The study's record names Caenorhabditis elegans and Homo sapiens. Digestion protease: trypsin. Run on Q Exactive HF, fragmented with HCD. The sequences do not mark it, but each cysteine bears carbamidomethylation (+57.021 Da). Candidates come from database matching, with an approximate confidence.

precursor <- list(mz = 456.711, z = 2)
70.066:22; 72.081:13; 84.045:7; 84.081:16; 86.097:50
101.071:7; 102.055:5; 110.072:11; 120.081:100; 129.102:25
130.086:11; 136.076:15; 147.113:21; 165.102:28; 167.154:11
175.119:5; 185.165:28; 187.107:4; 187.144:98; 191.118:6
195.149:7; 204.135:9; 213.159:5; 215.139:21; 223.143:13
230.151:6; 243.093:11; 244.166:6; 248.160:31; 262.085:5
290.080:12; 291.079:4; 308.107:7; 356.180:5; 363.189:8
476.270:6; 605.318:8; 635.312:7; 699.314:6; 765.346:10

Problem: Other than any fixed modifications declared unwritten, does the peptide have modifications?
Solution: None to report.

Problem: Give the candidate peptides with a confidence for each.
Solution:
  FCELDTK - 99%

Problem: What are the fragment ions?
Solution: 84.045 is E-H2O immonium, 84.081 is K-NH3 immonium, 86.097 is L/I immonium, 102.055 is E immonium, 120.081 is F immonium, 129.102 is y1-H2O, 130.086 is y1-NH3, 147.113 is y1, 230.151 is y2-H2O, 248.160 is y2, 308.107 is b2, 363.189 is y3, 476.270 is y4, 605.318 is y5, 765.346 is y6

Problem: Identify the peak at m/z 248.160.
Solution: m/z: 248.160 | Ion: y2 | Description: the last 2 residues (TK), charge 1+